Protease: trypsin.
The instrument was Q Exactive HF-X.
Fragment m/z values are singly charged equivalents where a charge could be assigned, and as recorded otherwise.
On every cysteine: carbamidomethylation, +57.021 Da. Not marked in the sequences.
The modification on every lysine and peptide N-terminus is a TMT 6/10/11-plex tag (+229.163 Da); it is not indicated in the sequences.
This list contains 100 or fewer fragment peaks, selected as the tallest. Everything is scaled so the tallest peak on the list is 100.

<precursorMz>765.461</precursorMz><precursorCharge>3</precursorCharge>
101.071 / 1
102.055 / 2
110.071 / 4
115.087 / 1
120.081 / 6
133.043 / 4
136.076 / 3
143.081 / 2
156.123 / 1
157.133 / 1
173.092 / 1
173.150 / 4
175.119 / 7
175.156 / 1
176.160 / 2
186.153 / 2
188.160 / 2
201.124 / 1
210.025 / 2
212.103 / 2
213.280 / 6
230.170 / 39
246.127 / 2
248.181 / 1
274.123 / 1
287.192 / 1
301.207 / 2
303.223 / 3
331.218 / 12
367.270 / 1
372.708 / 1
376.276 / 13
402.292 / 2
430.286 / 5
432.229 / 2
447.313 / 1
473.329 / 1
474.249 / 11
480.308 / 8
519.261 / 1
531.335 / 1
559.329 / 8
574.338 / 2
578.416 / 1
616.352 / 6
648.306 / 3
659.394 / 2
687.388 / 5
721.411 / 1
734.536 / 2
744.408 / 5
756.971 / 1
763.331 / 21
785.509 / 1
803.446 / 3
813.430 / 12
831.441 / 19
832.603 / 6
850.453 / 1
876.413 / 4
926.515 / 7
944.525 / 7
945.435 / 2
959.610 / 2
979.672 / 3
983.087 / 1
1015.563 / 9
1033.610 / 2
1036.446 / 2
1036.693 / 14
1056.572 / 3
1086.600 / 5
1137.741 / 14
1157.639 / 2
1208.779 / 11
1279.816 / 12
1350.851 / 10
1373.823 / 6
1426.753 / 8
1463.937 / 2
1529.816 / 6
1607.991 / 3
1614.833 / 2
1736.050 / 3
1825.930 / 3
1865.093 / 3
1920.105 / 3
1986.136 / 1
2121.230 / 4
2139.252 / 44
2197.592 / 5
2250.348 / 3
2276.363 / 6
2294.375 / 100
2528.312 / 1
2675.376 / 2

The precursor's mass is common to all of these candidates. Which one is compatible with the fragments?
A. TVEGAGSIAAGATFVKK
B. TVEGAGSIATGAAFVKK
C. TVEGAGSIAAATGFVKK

Answer: C, TVEGAGSIAAATGFVKK.

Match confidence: 99%
Ion assignments: y1 (376.276), y2(2+) (367.270), y3 (832.603), y4 (979.672), y5 (1036.693), y6 (1137.741), y7 (1208.779), y8 (1279.816), y9 (1350.851), y10 (1463.937), y12 (1607.991), y14 (1736.050), y15 (1865.093), b1 (331.218), b2 (430.286), b3 (559.329), b4 (616.352), b5 (687.388), b6 (744.408), b7 (831.441), b8 (944.525), b9 (1015.563), b10 (1086.600), b11 (1157.639), b7-H2O (813.430), b8-H2O (926.515), a1 (303.223), a2 (402.292), a3 (531.335), a5 (659.394), a7 (803.446), prec (2294.375), E immonium (102.055), F immonium (120.081), whole tag (230.170)